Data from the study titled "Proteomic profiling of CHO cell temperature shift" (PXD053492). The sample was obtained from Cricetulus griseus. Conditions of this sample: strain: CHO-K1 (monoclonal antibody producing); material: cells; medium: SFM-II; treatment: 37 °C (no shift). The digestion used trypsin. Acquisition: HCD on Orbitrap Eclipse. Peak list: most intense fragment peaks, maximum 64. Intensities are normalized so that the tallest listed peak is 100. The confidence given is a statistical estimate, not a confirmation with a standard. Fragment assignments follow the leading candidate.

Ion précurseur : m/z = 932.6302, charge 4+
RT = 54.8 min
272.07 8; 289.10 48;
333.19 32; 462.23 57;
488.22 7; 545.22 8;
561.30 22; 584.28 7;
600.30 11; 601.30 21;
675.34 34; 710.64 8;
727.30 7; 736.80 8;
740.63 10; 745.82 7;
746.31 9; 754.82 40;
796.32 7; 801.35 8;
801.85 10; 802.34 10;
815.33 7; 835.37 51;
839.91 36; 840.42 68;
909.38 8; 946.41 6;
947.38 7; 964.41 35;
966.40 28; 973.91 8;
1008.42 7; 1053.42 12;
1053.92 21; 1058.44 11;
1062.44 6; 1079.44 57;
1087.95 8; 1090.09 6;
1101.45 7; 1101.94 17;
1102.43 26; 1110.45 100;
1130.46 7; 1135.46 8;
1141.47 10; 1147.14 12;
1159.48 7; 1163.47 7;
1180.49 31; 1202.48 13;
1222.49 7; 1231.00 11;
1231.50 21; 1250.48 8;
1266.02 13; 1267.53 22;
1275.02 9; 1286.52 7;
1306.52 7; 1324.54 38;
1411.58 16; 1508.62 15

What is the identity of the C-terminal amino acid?
Residue: arginine (R).

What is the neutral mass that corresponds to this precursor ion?
Take the m/z, subtract 1.00728, multiply what remains by 4, and you get 3726.492 Da.

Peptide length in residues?
The peptide has 33 residues.

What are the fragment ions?
333.19 -> y3 | 462.23 -> y4 | 561.30 -> y5 | 675.34 -> y6 | 835.37 -> y7 | 964.41 -> y8 | 1079.44 -> y9 | 1180.49 -> y10 | 1267.53 -> y11 | 1324.54 -> y12 | 1411.58 -> y13 | 1508.62 -> y14 | 754.82 -> y14 2+ | 1250.48 -> y22 2+ | 1147.14 -> y31 3+ | 289.10 -> b2 | 727.30 -> b6 | 801.35 -> b14 2+ | 1053.42 -> b18 2+ | 1110.45 -> b19 2+ | 740.63 -> b19 3+ | 1202.48 -> b21 2+ | 1231.00 -> b22 2+ | 946.41 -> y8-H2O | 947.38 -> y8-NH3 | 1163.47 -> y10-NH3 | 1306.52 -> y12-H2O | 745.82 -> y14-H2O 2+ | 746.31 -> y14-NH3 2+ | 272.07 -> b2-NH3 | 796.32 -> b7-H2O | 1101.45 -> b19-H2O 2+ | 1101.94 -> b19-NH3 2+ | 1222.49 -> b22-NH3 2+ | 1266.02 -> b23-NH3 2+ | 545.22 -> int PSGSTD | 801.85 -> b14 2+ M+1 | 1053.92 -> b18 2+ M+1 | 1231.50 -> b22 2+ M+1

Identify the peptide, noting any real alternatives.
1. C(cam)QPGFHSLTEAGC(cam)RPC(cam)SC(cam)NPSGSTDEC(cam)NVETGR - 99%

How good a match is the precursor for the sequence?
With a calculated m/z of 932.6316, the error comes to -1.5 ppm.

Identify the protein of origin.
Laminin subunit gamma-1 (Lamc1, A0A8C2LYC0), residues 428 to 460 (shared; other genes: 1).